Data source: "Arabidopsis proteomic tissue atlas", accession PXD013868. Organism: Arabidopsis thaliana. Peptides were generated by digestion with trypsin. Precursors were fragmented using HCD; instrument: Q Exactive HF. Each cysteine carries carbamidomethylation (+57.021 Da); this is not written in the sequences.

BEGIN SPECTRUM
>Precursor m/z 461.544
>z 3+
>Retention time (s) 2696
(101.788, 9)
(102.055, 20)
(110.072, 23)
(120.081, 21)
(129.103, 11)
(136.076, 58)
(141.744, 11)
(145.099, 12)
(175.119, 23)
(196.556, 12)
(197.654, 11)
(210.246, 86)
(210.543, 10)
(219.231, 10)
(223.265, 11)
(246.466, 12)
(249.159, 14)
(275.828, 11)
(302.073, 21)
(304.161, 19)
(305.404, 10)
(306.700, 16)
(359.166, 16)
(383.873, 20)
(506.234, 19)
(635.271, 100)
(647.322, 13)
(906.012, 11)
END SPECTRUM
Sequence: RSDFEISEDER
Certainty: secure
Mods: none; Theoretical neutral mass: 1381.6110 Da; Observed mass: 1381.610 Da; Order not fixed by the main ion series: R1-D3, I6-D9
Fragment assignments:
ion	m/z
y1+	175.12
y2+	304.16
b3+	359.17
b4+	506.23
b5+	635.27
imm. E	102.06
imm. F	120.08